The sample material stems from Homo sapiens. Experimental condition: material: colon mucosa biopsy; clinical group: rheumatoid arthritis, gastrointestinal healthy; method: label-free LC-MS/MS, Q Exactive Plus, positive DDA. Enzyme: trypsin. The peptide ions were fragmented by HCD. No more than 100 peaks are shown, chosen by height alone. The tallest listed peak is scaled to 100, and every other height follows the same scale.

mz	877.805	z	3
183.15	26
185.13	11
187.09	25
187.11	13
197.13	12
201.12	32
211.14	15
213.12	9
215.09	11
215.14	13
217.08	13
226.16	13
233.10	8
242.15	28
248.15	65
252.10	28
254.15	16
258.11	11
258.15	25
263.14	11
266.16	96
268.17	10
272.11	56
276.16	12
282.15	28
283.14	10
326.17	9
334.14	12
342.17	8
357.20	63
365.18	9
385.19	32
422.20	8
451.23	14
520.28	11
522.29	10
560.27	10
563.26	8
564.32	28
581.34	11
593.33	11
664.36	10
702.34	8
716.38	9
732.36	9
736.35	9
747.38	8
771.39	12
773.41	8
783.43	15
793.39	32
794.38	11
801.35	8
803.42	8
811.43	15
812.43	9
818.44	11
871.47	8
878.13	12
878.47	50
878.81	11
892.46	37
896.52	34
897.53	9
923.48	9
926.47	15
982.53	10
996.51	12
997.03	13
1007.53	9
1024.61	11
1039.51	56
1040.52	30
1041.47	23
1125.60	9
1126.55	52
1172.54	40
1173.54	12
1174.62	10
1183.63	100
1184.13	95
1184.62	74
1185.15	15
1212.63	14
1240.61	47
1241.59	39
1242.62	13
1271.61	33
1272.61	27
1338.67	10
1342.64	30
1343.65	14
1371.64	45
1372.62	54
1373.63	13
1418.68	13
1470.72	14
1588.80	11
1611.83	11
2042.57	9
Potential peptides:
#1 HKPKATKEQLKAVMDDFAAFVEK, probability 99%
PTMs: none | Molecular formula: C119H191N31O34S | Explained intensity: 35% | Backbone bonds with an ion: 12 of 22 | Protein's organism: Homo sapiens | Measured neutral mass: 2630.393 Da
Explained peaks: 248.15 (b2-H2O); 258.15 (y2-H2O); 266.16 (b2); 276.16 (y2); 334.14 (int(DFA)); 522.29 (y4); 581.34 (b10++); 593.33 (y5); 664.36 (y6); 811.43 (y7); 812.43 (y7 iso1); 926.47 (y8); 1041.47 (y9); 1172.54 (y10); 1173.54 (y10 iso1); 1174.62 (y21-H2O++); 1183.63 (y21++); 1184.13 (y21++ iso1); 1184.62 (y21++ iso2); 1271.61 (y11); 1272.61 (y11 iso1); 1342.64 (y12); 1343.65 (y12 iso1); 1470.72 (y13)